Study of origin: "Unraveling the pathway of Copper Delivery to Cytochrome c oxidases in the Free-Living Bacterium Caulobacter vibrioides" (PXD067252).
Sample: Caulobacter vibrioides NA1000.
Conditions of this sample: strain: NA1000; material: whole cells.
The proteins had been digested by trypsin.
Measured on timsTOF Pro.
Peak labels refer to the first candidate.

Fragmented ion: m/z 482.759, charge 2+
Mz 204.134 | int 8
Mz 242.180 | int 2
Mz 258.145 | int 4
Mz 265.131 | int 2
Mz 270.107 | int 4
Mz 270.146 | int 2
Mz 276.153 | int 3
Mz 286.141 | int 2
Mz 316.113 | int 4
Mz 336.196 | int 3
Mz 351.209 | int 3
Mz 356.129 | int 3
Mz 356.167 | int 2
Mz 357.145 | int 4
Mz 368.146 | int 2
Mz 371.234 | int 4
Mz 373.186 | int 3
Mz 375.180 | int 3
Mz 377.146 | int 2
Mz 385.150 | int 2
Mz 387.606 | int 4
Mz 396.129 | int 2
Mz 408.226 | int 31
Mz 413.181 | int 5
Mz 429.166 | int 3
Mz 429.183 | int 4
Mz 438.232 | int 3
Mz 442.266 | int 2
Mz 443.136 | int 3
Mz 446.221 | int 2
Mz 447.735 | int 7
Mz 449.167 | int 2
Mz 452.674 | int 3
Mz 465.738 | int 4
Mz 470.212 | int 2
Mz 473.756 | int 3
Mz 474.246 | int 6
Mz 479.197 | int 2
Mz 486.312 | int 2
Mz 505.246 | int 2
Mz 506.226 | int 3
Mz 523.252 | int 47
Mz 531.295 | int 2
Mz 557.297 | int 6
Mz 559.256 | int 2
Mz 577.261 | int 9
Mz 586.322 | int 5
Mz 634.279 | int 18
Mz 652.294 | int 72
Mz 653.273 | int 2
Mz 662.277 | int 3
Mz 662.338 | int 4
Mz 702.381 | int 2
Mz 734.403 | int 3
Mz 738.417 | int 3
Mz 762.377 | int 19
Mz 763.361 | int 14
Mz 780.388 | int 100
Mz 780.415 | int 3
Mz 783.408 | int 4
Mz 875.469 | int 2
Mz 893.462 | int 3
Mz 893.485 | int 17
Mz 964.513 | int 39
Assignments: y2 +GK 204.134, y3 +F 351.209, y4 +G 408.226, y5 +N(+0.98) 523.252, y6 +E 652.294, y7 +K 780.388, y8 +L 893.462, b4 442.266, b5 +N(+0.98) 557.297, y5-NH3 506.226, y6-H2O 634.279, y7-H2O 762.377, y7-NH3 763.361, y8-H2O 875.469, y8-H2O^2 438.232, b5-H2O^2 270.146, prec-H2O^2 473.756, prec-NH3^2 474.246, prec 964.513, int(KE) 258.145, int(N(+0.98)GFG) 377.146, int(EN(+0.98)GF) 449.167
Peptide call: ALKEN(+0.98)GFGK
Probability correct: 0.99
Not ruled out: none
Mods: deamidation on N5
Calculated mass: 963.5025 Da
Bond coverage: 7 of 8
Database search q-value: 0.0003
Protein: Ribosomal silencing factor RsfS (rsfS, A0A0H3CCI2)
Order taken from the database: G8-K9